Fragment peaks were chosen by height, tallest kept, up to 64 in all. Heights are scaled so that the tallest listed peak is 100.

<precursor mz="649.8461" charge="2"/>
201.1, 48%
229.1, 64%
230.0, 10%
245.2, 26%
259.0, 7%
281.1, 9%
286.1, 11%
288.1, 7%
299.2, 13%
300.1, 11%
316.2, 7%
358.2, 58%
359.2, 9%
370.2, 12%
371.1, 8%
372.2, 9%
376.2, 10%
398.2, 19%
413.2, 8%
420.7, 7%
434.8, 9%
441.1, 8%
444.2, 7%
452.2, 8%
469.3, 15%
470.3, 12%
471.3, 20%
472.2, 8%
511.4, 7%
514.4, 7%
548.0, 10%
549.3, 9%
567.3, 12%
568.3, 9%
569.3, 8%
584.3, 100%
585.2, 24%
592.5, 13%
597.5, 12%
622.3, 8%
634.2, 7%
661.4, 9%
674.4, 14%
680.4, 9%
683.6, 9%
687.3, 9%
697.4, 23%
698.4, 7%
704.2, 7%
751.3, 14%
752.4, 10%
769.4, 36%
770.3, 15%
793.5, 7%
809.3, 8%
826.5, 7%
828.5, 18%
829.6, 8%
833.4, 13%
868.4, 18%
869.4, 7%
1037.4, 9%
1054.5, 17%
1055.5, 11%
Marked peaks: y2 245.2, y8 828.5, b2 229.1, b3 358.2, b4 471.3, b5 568.3, b7 769.4, b8 868.4, b10 1054.5, y4-H2O 413.2, b7-H2O 751.3, a2 201.1, b3 iso1 359.2, b4 iso1 472.2, b7 iso1 770.3, y8 iso1 829.6, b8 iso1 869.4, b10 iso1 1055.5
Candidate: VEELPSNVADLL
How sure: 99%
Modifications: none
Precursor error: +0.8 ppm
Explained intensity: 41%
Backbone bonds with an ion: 7 of 11
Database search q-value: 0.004

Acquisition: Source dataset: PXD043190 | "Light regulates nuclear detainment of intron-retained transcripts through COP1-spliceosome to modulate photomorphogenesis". Organism: Arabidopsis thaliana. The sample: genotype: DCS5 overexpression (YFP tag); treatment: immunoprecipitation bait DCS5 (YFP tag). The peptides come from proteins digested with trypsin. Fragmentation by HCD; spectra measured on Orbitrap Fusion. Fragments were measured at unit resolution, so match them within 0.5 m/z.